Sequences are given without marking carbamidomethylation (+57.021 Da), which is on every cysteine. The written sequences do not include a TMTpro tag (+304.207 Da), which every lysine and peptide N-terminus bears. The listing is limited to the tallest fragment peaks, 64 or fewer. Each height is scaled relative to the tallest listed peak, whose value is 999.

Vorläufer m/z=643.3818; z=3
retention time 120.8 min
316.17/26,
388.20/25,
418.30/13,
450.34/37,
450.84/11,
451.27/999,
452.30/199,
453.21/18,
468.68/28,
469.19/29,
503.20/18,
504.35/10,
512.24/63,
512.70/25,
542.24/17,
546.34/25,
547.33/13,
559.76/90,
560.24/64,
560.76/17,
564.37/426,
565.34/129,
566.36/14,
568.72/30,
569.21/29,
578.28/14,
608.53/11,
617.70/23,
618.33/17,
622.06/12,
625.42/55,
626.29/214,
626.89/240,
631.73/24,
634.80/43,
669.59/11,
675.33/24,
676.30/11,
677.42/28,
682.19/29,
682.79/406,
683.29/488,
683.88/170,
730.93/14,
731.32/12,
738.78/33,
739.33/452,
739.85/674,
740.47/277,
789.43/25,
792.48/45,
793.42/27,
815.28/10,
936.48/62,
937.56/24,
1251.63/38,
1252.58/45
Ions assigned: 451.27 (y1 +K); 564.37 (y2 +L); 677.42 (y3 +L); 792.48 (y4 +D); 418.30 (b1 +L); 675.33 (b3 +QE); 789.43 (b4 +N); 936.48 (b5 +F); 468.68 (b5²⁺); 512.24 (b6²⁺ +S); 568.72 (b7²⁺ +L); 1251.63 (b8 +D); 626.29 (b8²⁺); 683.29 (b9²⁺ +L); 739.85 (b10²⁺ +L); 559.76 (b7-H2O²⁺); 452.30 (y1 isotope); 565.34 (y2 isotope); 676.30 (b3 isotope); 793.42 (y4 isotope); 937.56 (b5 isotope)
Best hit: LQENFSLDLLK 99%
Elemental formula: C76[13C]14H148N16[15N]4O25; Calculated monoisotopic mass: 1927.1276 Da; Share of listed intensity explained: 61%; Observed mass: 1927.124 Da; Stretches of unproven order: Q2-E3

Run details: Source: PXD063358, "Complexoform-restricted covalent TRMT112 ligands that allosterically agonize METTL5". The sample was taken from Homo sapiens. Chemical proteomic (activity-based protein profiling) study of bicyclopyrrolidine acrylamide stereoprobes to find proteins they engage stereoselectively in human cancer cells, leading to a TRMT112 ligand that acts only in the METTL5 complex. These runs are fractions of one TMT multiplex from protein-directed ABPP in Ramos cells pretreated with non-alkyne competitors or DMSO and then with stereomatched alkyne probes. Sample details: strain: Ramos; material: cells; extract: streptavidin enrichment of probe-labelled proteins (protein-directed ABPP); method: TMT multiplex, MS3, Orbitrap; multiplexed conditions: DMSO or competitors FWG-1A, FWG-1B, FWG-2A, FWG-2B (50 µM, 3 h) followed by alkyne probes FWG-3A, FWG-3B, FWG-4A, FWG-4B (10 µM, 1 h); fraction: 08. The digestion used trypsin. The spectra were recorded with CID fragmentation. MS2 resolution: low (0.5 m/z tolerance).